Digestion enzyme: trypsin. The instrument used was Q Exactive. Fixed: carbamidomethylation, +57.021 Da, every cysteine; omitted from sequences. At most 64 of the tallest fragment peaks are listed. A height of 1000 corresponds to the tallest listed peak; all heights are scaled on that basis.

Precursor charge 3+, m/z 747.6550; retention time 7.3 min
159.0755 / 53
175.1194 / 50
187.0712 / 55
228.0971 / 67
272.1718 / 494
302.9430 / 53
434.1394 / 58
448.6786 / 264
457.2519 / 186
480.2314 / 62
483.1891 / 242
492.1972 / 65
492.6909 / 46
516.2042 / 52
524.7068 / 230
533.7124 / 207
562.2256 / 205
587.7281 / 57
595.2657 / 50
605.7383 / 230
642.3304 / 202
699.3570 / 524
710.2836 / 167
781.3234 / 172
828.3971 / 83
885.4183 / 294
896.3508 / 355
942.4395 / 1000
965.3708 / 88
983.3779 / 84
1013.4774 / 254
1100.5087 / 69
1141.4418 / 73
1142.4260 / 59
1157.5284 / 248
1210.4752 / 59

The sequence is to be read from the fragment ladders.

The uncharged mass of the precursor at m/z 747.6550 (3+) is 2239.943 Da.

y ladder from the C-terminus, baseline water + proton = 19.018:
y1 175.1194: +156.1016 = R
y2 272.1718: +97.0524 = P
y4 457.2519: +185.0801 = possibly A + N, or G + Q
y6 642.3304: +185.0785 = possibly A + N, or G + Q
y7 699.3570: +57.0266 = G
y8 828.3971: +129.0401 = E
y9 885.4183: +57.0212 = G
y10 942.4395: +57.0212 = G
y11 1013.4774: +71.0379 = A
y12 1100.5087: +87.0313 = S
y13 1157.5284: +57.0197 = G
From the last y ion to the intact peptide (MH+): 1083.42 = an unassigned stretch

b ions: N-terminus first, starting mass one proton (1.007):
b? 480.2314: +479.2241 = an unassigned stretch
b? 710.2836: +230.0522 = maybe D + D
b? 781.3234: +71.0398 = A
b? 896.3508: +115.0274 = D
b? 983.3779: +87.0271 = S
b? 1141.4418: +158.0639 = possibly A + S, or G + T

Joining the ladders at b 983.3779 and y 1157.5284: 101.05 = T

Combined: <479.2241><230.0522>ADSTGSAGGEG<185.0785><185.0801>PR. These steps give only the mass of each gap.

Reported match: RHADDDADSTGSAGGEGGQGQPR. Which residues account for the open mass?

- RHAD: calculated 479.224, observed 479.2241
- DD: calculated 230.054, observed 230.0522
- GQ: calculated 185.080, observed 185.0785
- GQ: calculated 185.080, observed 185.0801
The whole peptide comes to 2239.944 Da, against 2239.943 measured.

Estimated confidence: very strong
Peak labels: y1 at 175.1194; y2 at 272.1718; y4 at 457.2519; y6 at 642.3304; y7 at 699.3570; y8 at 828.3971; y9 at 885.4183; y10 at 942.4395; y11 at 1013.4774; y12 at 1100.5087; y13 at 1157.5284; b4 at 480.2314; b6 at 710.2836; b7 at 781.3234; b8 at 896.3508; b8^2+ at 448.6786; b9 at 983.3779; b9^2+ at 492.1972; b11 at 1141.4418; b9-H2O at 965.3708; b9-H2O^2+ at 483.1891; b10-H2O^2+ at 533.7124; b11-H2O^2+ at 562.2256; b12-H2O at 1210.4752; b12-H2O^2+ at 605.7383; int TG at 159.0755; int AD at 187.0712